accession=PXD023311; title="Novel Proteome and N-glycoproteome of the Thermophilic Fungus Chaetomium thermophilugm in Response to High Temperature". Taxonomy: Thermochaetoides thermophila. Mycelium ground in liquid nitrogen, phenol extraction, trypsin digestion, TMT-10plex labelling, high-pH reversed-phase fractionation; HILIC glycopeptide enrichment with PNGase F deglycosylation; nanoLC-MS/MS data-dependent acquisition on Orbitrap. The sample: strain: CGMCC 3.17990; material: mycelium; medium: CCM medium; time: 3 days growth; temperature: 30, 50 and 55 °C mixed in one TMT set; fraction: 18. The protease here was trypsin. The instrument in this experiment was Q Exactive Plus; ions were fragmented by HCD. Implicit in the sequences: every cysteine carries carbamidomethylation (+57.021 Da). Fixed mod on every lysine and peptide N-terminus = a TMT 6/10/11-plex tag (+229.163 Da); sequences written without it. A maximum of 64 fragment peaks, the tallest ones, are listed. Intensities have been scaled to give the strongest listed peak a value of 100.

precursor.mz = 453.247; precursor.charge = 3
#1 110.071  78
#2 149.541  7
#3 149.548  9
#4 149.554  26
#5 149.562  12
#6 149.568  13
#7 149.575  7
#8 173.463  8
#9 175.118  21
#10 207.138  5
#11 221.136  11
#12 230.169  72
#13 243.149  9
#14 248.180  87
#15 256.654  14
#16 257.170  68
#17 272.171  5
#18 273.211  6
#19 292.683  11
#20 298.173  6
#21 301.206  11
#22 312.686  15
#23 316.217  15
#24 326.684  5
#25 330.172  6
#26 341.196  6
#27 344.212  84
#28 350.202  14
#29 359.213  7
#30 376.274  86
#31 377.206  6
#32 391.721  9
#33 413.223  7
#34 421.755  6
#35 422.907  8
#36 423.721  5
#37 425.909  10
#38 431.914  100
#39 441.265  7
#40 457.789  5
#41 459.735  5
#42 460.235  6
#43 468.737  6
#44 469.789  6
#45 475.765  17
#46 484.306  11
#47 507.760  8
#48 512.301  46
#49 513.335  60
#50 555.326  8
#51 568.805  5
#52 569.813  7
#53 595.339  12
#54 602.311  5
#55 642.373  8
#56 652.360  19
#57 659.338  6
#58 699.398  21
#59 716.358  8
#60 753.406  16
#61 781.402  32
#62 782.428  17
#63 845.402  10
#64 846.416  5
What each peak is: {"376.27": "y(1)", "513.34": "y(2)", "257.17": "y(2)²⁺", "642.37": "y(3)", "699.40": "y(4)", "350.20": "y(4)²⁺", "423.72": "y(5)²⁺", "507.76": "y(7)²⁺", "344.21": "b(1)", "441.27": "b(2)", "512.30": "b(3)", "659.34": "b(4)", "716.36": "b(5)", "845.40": "b(6)", "312.69": "y(3)-H2O²⁺", "341.20": "y(4)-H2O²⁺", "782.43": "y(5)-CH4SO", "391.72": "y(5)-CH4SO²⁺", "475.77": "y(7)-CH4SO²⁺", "595.34": "b(4)-CH4SO", "652.36": "b(5)-CH4SO", "781.40": "b(6)-CH4SO", "316.22": "a(1)", "484.31": "a(3)", "431.91": "p-CH4SO³⁺", "110.07": "immonium H", "230.17": "tag ion"}
Suggested sequence: NPAM(+15.99)GEHK - high
Elemental formula: C52[13C]8H98N14[15N]2O17S
Calculated mass: 1356.7226 Da
Bond coverage: 7 of 7
Observed mass: 1356.719 Da